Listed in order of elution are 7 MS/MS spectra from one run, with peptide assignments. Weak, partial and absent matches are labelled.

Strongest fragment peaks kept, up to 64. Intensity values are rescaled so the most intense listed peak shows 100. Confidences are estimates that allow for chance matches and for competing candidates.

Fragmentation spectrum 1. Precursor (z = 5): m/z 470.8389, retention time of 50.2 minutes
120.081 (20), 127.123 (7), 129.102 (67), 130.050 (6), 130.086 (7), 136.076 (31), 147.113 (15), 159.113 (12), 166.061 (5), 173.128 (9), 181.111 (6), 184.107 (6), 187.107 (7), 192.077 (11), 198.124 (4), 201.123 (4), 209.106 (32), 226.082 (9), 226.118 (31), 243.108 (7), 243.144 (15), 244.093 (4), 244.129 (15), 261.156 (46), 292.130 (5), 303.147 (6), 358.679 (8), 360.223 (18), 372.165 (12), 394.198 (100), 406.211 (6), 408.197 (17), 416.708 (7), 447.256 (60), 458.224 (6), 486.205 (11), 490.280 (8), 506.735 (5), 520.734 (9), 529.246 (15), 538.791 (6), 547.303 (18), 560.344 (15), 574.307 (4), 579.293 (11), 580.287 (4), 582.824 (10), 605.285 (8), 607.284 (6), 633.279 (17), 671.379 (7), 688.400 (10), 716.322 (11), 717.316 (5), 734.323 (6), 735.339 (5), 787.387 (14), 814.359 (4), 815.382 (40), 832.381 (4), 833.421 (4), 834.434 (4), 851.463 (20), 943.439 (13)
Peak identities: F immonium 120.081; y(1)-18 129.102; y(1)-17 130.086; Y immonium 136.076; y(1) 147.113; int(SV-28) 159.113; int(IS-28) 173.128; a(2) 181.111; int(SV) 187.107; int(IS) 201.123; b(2) 209.106; int(NE-18) 226.082; int(QN) 243.108; y(2)-18 243.144; int(NE) 244.093; y(2)-17 244.129; y(2) 261.156; int(YQ) 292.130; y(3) 360.223; b(3) 372.165; int(NKY) 406.211; b(8)(2+) 408.197; y(4) 447.256; b(5) 486.205; y(8)(2+) 490.280; b(10)-17(2+) 520.734; b(10)(2+) 529.246; y(9)-17(2+) 538.791; y(9)(2+) 547.303; y(5) 560.344; y(10)-17(2+) 574.307; y(10)(2+) 582.824; a(6) 605.285; b(6) 633.279; y(6)-17 671.379; y(6) 688.400; b(7) 716.322; a(8) 787.387; b(8) 815.382; y(7)-17 834.434; y(7) 851.463; b(9) 943.439
Possible peptides: {"AHYGGFT[Dehydrated]VQNEANKYQISVNK": "70%"}
Measured neutral mass: 2349.158 Da

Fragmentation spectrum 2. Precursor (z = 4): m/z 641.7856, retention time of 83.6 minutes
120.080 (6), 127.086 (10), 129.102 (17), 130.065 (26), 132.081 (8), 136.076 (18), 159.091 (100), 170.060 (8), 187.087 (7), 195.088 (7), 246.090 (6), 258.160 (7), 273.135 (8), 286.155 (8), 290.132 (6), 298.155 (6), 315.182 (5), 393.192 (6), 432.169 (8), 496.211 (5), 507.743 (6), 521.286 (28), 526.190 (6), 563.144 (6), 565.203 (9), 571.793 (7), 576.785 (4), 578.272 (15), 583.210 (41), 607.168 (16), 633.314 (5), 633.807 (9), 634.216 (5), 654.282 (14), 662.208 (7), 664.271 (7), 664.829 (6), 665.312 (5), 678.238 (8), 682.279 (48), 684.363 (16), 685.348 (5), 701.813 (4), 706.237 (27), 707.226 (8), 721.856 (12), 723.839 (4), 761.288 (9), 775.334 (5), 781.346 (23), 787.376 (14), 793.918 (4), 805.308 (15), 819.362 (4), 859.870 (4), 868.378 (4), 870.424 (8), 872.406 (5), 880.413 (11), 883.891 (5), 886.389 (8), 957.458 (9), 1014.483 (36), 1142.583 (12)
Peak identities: y(1)-18 129.102; Y immonium 136.076; W immonium 159.091; b(2) 195.088; int(MN) 246.090; int(VW-28) 258.160; int(VW) 286.155; int(WK) 315.182; int(WMN) 432.169; y(8)(2+) 507.743; y(4) 521.286; y(9)(2+) 571.793; b(6) 607.168; y(10)(2+) 664.829; a(7) 678.238; y(5) 684.363; b(7) 706.237; y(11)(2+) 721.856; y(12)(2+) 787.376; b(8) 805.308; y(6) 870.424; y(13)(2+) 880.413; y(7) 957.458; y(8) 1014.483; y(9) 1142.583
Possible peptides: {"HGTDDGVVWMNWKGSWYSMRK with an aluminium ion in place of three protons (+23.958 Da); the site is not settled": "90%"}
Protein: Fibrinogen beta chain (FGB, P02675) | Location: 459-479 | Species: Homo sapiens | Measured neutral mass: 2563.113 Da

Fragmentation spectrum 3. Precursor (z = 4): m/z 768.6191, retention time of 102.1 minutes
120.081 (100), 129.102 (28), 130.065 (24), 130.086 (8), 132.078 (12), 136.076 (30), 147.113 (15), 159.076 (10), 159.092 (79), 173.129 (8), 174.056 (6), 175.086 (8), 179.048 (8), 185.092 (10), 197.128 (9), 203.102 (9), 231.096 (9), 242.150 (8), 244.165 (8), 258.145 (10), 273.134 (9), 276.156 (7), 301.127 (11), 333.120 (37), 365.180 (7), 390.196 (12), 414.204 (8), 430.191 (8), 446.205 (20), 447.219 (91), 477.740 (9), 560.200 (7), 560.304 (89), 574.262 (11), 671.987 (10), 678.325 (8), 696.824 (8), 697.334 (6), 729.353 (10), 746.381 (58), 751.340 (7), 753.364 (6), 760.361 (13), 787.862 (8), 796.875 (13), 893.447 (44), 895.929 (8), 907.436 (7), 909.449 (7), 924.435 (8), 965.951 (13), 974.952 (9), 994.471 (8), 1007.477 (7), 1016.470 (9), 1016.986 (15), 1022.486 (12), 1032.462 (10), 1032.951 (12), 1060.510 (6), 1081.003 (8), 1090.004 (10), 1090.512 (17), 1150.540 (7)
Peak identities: F immonium 120.081; y(1)-18 129.102; y(1)-17 130.086; Y immonium 136.076; y(1) 147.113; int(TG) 159.076; W immonium 159.092; int(SP) 185.092; int(TT) 203.102; int(TE) 231.096; int(IQ) 242.150; y(2)-18 258.145; y(2) 276.156; b(2) 333.120; y(6)-17(2+) 365.180; y(3) 390.196; y(4)-17 430.191; b(3) 446.205; y(4) 447.219; y(5) 560.304; b(4) 574.262; b(11)(2+) 696.824; y(6)-17 729.353; y(6) 746.381; b(12)(2+) 753.364; b(13)-18(2+) 787.862; b(13)(2+) 796.875; y(7) 893.447; b(15)(2+) 895.929; b(16)(2+) 924.435; b(17)-18(2+) 965.951; b(17)(2+) 974.952; b(7) 994.471; b(18)-18(2+) 1016.470; b(18)-17(2+) 1016.986; y(8) 1022.486; b(19)-18(2+) 1081.003; b(19)(2+) 1090.004; b(19)(2+) isotope 1090.512
Possible peptides: {"NW[Dioxidation]IQYKEGFGHLSPTGTTEFWLGNEK": "90%"}
PTMs: dioxidation on W2 | Formula: C141H199N35O43 | Calculated mass: 3070.4461 Da | Precursor mass error: +0.4 ppm | Bond coverage: 18 of 25 | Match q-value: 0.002 | Protein: Fibrinogen gamma chain (FGG, P02679) | Location: 233-258 | Species: Homo sapiens | Measured neutral mass: 3070.447 Da

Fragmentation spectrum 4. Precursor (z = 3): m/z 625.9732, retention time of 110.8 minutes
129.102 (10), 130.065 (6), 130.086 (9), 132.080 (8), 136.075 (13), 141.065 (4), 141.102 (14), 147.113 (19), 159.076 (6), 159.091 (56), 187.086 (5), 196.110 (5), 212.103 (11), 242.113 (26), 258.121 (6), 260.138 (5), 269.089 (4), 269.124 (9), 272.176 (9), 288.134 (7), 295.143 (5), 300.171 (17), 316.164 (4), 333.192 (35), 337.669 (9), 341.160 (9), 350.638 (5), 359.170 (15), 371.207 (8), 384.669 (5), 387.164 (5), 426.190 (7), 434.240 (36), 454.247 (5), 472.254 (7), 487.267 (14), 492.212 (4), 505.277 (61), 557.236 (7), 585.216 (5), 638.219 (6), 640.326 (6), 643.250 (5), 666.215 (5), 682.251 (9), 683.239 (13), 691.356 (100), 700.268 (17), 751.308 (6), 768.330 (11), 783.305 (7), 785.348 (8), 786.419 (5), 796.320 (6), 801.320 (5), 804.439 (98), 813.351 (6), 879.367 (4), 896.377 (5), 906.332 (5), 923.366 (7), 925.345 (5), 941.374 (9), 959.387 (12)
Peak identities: y(1)-18 129.102; y(1)-17 130.086; Y immonium 136.075; b(2)-18 141.065; y(1) 147.113; b(2) 159.076; W immonium 159.091; int(PN) 212.103; b(3) 242.113; int(TW-28) 260.138; int(PNG) 269.124; int(IW-28) 272.176; int(TW) 288.134; int(T[Dehydrated]PN) 295.143; int(IW) 300.171; y(2)-17 316.164; y(2) 333.192; y(5)-17(2+) 337.669; int(WAT-18) 341.160; int(WAT) 359.170; int(IWA) 371.207; y(3) 434.240; int(IWAT) 472.254; y(4)-18 487.267; y(4) 505.277; y(5) 691.356; y(6) 804.439; b(10)-18 941.374; b(10) 959.387
Possible peptides: {"AST[Dehydrated]PNGYDNGIIWATWK": "40%", "ASTPNGYD[Dehydrated]NGIIWATWK": "35%", "AS[Dehydrated]TPNGYDNGIIWATWK": "10%"}
Too few site-determining ions to place the modification firmly.
Protein: Fibrinogen gamma chain (FGG, P02679) | Location: 383-399 | Species: Homo sapiens | Measured neutral mass: 1874.898 Da

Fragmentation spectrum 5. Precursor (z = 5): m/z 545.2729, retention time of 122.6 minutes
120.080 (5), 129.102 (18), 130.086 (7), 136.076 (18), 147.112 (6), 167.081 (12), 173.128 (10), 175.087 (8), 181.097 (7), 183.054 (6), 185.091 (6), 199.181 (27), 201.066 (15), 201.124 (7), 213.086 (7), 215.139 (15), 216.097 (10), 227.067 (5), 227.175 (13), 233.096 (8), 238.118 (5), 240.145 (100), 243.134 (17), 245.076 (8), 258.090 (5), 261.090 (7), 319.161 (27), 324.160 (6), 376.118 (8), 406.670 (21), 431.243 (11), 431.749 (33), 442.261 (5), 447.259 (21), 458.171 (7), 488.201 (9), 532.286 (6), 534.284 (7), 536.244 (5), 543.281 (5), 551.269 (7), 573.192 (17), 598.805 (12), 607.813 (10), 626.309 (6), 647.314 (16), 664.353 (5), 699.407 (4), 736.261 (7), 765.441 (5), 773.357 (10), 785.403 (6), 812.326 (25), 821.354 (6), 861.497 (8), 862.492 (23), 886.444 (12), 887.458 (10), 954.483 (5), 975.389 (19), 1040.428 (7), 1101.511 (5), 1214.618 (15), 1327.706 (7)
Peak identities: y(1)-18 129.102; y(1)-17 130.086; y(1) 147.112; a(2) 173.128; b(2) 201.124; y(3) 319.161; y(5)-18(2+) 324.160; int(MED) 376.118; b(4) 442.261; y(4) 447.259; b(10)-18(2+) 534.284; b(11)-18(2+) 598.805; b(11)(2+) 607.813; y(5)-18 647.314; b(12)(2+) 664.353; b(6) 699.407; y(8) 1040.428; b(11) 1214.618; b(12) 1327.706
Possible peptides: {"ISQLTRMGPTELLIEMEDW[Dioxidation]KGDK": "30%", "ISQLTRMGPTELLIEM[Dioxidation]EDWKGDK": "5%"}
Too few site-determining ions to place the modification firmly.
Measured neutral mass: 2721.328 Da

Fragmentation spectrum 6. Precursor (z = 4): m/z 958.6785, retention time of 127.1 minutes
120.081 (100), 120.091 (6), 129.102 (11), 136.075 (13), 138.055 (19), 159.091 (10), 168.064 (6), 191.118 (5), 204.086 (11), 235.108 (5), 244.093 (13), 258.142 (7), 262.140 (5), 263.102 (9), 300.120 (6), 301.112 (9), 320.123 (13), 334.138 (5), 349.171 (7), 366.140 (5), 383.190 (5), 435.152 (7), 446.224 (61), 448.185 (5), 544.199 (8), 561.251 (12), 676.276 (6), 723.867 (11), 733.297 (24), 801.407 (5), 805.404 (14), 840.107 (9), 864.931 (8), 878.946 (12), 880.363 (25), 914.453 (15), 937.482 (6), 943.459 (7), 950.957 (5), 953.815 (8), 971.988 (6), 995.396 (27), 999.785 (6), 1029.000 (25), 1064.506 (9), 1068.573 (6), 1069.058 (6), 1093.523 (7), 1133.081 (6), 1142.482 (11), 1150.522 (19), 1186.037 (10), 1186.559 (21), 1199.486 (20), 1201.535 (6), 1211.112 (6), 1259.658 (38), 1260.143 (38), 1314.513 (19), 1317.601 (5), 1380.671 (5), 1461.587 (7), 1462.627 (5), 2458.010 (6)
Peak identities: F immonium 120.081; a(2) 129.102; Y immonium 136.075; int(YA) 235.108; int(GDA) 244.093; y(2) 262.140; int(FD) 263.102; int(DPS) 300.120; int(AGGD) 301.112; int(FDG) 320.123; int(DAF) 334.138; y(3) 349.171; b(4) 383.190; int(DGFD) 435.152; y(4) 446.224; y(5) 561.251; y(6) 676.276; b(13)(2+) 723.867; y(7) 733.297; b(14)(2+) 805.404; b(15)(2+) 878.946; y(8) 880.363; b(16)(2+) 914.453; y(9) 995.396; b(19)(2+) 1029.000; b(20)(2+) 1064.506; y(10) 1142.482; b(22)(2+) 1150.522; b(23)(2+) 1186.037; y(11) 1199.486; y(12) 1314.513; y(13) 1461.587
Possible peptides: {"VGPEADKYRLT[Dehydrated]YAYFAGGDAGDAFDGFDFGDDPSDK": "45%", "VGPEAD[Dehydrated]KYRLTYAYFAGGDAGDAFDGFDFGDDPSDK": "35%"}
Too few site-determining ions to place the modification firmly.
Measured neutral mass: 3830.685 Da

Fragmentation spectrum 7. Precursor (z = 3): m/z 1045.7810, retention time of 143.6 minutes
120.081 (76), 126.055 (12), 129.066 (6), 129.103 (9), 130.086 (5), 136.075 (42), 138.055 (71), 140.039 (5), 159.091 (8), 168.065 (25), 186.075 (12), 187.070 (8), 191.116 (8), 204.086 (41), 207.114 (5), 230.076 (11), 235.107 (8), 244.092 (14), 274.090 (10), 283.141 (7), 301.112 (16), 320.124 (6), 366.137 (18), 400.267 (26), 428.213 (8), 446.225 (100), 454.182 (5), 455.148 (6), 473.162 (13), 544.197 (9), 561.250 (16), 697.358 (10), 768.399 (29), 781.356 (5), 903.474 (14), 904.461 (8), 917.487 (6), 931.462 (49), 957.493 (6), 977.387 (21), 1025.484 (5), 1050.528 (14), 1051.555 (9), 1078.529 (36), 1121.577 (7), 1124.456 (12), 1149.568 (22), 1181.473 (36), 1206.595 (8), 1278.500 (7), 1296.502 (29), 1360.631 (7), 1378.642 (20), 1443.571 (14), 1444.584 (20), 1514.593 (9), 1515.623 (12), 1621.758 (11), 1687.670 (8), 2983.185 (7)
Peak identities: F immonium 120.081; int(AG) 129.066; y(1)-18 129.103; y(1)-17 130.086; Y immonium 136.075; int(DA) 187.070; int(YA-28) 207.114; int(GGD) 230.076; int(YA) 235.107; int(GDA) 244.092; int(AGGD) 301.112; int(FDG) 320.124; y(4)-18 428.213; y(4) 446.225; y(5) 561.250; b(5) 697.358; b(6) 768.399; a(7) 903.474; b(7) 931.462; y(9) 977.387; b(8) 1078.529; a(9) 1121.577; y(10) 1124.456; b(9) 1149.568; y(11) 1181.473; b(10) 1206.595; y(12)-18 1278.500; y(12) 1296.502; b(12)-18 1360.631; b(12) 1378.642; y(13) 1443.571; y(13) isotope 1444.584; y(14) 1514.593
Possible peptides: {"YRLTYAYFAGGDAGDAFDGFD[Dehydrated]FGDDPSDK": "45%", "YRLTYAYFAGGDAGDAFDGFDFGD[Dehydrated]DPSDK": "45%"}
Too few site-determining ions to place the modification firmly.
Protein: Fibrinogen gamma chain (FGG, P02679) | Location: 300-328 | Species: Homo sapiens | Measured neutral mass: 3134.321 Da

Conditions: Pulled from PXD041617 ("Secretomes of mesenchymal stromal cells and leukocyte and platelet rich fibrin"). Sampled organism(s): Homo sapiens. The study compares the secreted proteome of human bone marrow mesenchymal stromal cells with that of leukocyte- and platelet-rich fibrin, an established growth-factor therapy, in the context of wound healing and regeneration. Conditioned media from three donors per group were analysed by label-free quantitative proteomics, with an additional pooled sample per group. Conditions of this sample: material: L-PRF conditioned medium; extract: conditioned medium, 3 kDa ultrafiltration. Protease used: trypsin. How were the spectra acquired? On LTQ Orbitrap Elite, using HCD.